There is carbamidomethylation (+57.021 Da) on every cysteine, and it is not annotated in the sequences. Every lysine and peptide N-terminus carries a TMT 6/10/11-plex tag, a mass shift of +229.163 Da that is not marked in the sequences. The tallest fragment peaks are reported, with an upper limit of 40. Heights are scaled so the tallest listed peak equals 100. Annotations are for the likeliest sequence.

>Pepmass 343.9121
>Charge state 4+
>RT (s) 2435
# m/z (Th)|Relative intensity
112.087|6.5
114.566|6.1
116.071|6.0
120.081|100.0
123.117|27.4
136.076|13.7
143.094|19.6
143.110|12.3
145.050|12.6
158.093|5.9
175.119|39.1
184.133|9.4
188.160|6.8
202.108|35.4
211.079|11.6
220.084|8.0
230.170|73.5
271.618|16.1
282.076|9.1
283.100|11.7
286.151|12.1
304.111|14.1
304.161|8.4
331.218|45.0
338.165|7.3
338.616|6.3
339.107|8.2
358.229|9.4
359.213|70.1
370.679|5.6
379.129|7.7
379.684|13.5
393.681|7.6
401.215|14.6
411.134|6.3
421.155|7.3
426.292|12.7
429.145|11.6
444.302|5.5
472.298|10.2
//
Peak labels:
175.119,y1 +R
304.161,y2 +E
401.215,y3 +P
359.213,b1 +E
472.298,b2 +L
158.093,y1-NH3
286.151,y2-H2O
304.111,y5-H2O^2
331.218,a1
444.302,a2
112.087,imm(R-NH3)
120.081,imm(F)
230.170,intact tag
Interpretation: ELFEADPER and a calcium ion in place of two protons (+37.947 Da), position not fixed by the fragments 0.90
Observed mass: 1371.619 Da

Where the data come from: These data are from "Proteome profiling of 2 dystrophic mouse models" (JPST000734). Species: Mus musculus. Conditions of this sample: strain: C57BL/6 background; material: tibialis anterior muscle; health: mixed: healthy and Duchenne muscular dystrophy models; multiplexed genotypes: wild type, mdx, mdx52 (3 mice each); fraction: IEF fraction 15. Digested with trypsin. Tandem mass spectra were obtained on Q Exactive by means of HCD fragmentation.